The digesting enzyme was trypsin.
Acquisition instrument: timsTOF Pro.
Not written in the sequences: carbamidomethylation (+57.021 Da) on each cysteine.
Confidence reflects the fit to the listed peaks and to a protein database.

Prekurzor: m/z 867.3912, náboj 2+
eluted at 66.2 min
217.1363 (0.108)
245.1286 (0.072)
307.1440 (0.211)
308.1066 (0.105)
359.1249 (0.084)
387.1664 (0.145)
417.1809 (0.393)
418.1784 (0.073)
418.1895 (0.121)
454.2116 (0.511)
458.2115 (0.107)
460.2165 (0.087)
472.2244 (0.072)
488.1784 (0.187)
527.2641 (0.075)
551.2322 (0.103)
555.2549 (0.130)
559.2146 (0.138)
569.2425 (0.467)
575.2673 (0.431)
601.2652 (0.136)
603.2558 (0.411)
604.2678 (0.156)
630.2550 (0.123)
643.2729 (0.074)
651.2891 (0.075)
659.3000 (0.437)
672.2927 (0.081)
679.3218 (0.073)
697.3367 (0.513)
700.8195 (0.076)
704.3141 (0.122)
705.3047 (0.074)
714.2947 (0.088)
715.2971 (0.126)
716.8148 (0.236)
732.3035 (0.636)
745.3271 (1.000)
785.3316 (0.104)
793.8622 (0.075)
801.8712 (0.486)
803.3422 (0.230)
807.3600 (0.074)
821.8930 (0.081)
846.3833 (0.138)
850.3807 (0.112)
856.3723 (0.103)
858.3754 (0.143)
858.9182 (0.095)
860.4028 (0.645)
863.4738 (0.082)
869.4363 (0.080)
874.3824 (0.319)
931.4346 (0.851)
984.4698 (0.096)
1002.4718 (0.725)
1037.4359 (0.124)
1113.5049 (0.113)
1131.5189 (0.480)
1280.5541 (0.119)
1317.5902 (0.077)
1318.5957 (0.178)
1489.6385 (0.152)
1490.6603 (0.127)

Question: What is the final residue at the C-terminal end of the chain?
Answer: K (lysine).

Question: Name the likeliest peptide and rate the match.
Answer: MLGN(deam)WEAAYKDFCK
Estimated confidence: high
Could also be: none

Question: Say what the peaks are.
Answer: a2 217.14 | b2 245.13 | y2 307.14 | int FC 308.11 | int WEA 387.17 | b4 417.18 | y3 454.21 | int GN(deam)WE 488.18 | y4-H2O 551.23 | y4 569.24 | a5 575.27 | b5 603.26 | y10^2 659.30 | y5-H2O 679.32 | y5 697.34 | b12-H2O^2 705.30 | b6-H2O 714.29 | y11^2 716.81 | b6 732.30 | y12^2 745.33 | b7-H2O 785.33 | y13^2 801.87 | b7 803.34 | a8 846.38 | b8-H2O 856.37 | p-H2O^2 858.38 | y6 860.40 | b8 874.38 | y7 931.43 | y8-H2O 984.47 | y8 1002.47 | b9 1037.44 | y9-H2O 1113.50 | y9 1131.52 | b11 1280.55 | y10 1317.59 | y12 1489.64